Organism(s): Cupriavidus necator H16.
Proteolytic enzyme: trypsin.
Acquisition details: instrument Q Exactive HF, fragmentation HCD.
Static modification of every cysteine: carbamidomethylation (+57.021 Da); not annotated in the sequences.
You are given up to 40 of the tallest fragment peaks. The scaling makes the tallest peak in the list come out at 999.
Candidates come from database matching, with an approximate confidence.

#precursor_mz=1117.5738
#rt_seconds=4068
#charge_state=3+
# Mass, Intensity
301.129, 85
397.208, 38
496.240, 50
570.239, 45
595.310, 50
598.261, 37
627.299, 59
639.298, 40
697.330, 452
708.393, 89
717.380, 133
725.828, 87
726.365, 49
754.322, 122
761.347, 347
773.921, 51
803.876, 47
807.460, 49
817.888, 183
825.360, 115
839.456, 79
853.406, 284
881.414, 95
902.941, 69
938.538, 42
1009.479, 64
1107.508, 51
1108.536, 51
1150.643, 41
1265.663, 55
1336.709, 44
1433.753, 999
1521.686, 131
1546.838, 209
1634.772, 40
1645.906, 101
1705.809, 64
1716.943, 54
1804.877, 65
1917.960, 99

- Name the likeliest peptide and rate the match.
  HYPEAVPSPELDDALAVLPADTELVLVEGYK
Reliability: 99%

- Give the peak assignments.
  496.240: y4; 595.310: y5 +V; 708.393: y6 +L; 807.460: y7 +V; 1150.643: y10 +TEL; 1265.663: y11 +D; 1336.709: y12 +A; 1433.753: y13 +P; 717.380: y13^2; 1546.838: y14 +L; 773.921: y14^2; 1645.906: y15 +V; 1716.943: y16 +A; 301.129: b2 +HY; 598.261: b5 +PEA; 697.330: b6 +V; 881.414: b8 +PS; 1107.508: b10 +PE; 725.828: b13^2 +LDD; 1521.686: b14 +A; 761.347: b14^2; 1634.772: b15 +L; 817.888: b15^2; 1705.809: b16 +A; 853.406: b16^2; 1804.877: b17 +V; 902.941: b17^2; 1917.960: b18 +L; 397.208: int. PEAV; 570.239: int. PELDD; 627.299: int. PADTEL; 639.298: int. PSPELD

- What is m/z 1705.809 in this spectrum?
  Ion: b16. m/z: 1705.809. Corresponds to the first 16 residues (HYPEAVPSPELDDALA), charge 1+.

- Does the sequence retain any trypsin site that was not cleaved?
  It has none.

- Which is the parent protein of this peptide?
  Molybdopterin-guanine dinucleotide biosynthesis protein (mobB2, Q0KEG4), residues 75 to 105.

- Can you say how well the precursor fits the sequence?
  By calculation the m/z is 1117.5729, which means an error of +0.8 ppm.